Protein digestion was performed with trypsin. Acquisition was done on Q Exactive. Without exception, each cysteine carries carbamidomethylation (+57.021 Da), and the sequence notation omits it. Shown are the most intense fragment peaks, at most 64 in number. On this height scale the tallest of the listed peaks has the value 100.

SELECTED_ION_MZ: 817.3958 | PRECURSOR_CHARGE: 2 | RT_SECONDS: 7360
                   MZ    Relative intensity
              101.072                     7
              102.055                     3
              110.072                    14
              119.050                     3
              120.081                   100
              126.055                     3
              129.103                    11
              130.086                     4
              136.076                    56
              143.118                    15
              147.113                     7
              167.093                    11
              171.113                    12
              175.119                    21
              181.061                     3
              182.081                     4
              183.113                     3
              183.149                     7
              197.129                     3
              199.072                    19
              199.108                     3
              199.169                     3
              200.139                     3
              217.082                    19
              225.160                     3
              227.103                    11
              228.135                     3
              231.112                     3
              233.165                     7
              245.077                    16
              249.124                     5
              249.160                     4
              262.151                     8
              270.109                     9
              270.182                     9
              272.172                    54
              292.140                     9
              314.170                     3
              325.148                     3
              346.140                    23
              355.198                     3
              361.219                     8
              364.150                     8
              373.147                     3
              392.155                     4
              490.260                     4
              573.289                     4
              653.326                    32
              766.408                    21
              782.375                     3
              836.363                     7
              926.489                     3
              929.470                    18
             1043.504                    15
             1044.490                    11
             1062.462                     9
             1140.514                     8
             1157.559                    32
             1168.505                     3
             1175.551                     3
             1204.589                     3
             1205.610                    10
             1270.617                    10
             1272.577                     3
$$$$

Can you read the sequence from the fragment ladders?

The precursor sits at m/z 817.3958 with charge 2+, so the neutral mass is 1632.777 Da.

Stepping through the y ions from the C-terminus, beginning from water plus a proton (19.018):
y1 175.119: +156.101 = R
y2 262.151: +87.032 = S
y3 361.219: +99.068 = V
y4 490.260: +129.041 = E
y5 653.326: +163.066 = Y
y6 766.408: +113.082 = L/I
y7 929.470: +163.062 = Y
y9 1157.559: +228.089 = a gap, perhaps M + P, or N + N
Last y ion to whole peptide (MH+): 476.23 = unidentified residues

In the b series, reading runs from the N-terminus and begins at a proton (1.007):
b2 217.082: +216.075 = a gap, perhaps D + T, or E + S
b3 364.150: +147.068 = F

From b 364.150, y 1157.559 and the neutral mass: 113.08 = L/I

So far the sequence reads [216.075 Da]FL[228.089 Da]YLYEVSR, with masses in place of the unread parts. L stands for leucine or isoleucine, which have the same mass.

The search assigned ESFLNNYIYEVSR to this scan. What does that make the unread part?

The gap of 216.075 is ES, calculated 216.075.
The gap of 228.089 is NN, calculated 228.086.
The peptide's calculated mass is 1632.778 Da.

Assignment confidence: 99%
Identified fragments:
* 175.12 = y1
* 262.15 = y2
* 361.22 = y3
* 490.26 = y4
* 653.33 = y5
* 766.41 = y6
* 929.47 = y7
* 1157.56 = y9
* 217.08 = b2
* 364.15 = b3
* 199.07 = b2-18
* 346.14 = b3-18
* 102.06 = a1
* 200.14 = int. LN-28
* 228.14 = int. LN
* 392.16 = int. NNY
* 120.08 = imm(F)
* 136.08 = imm(Y)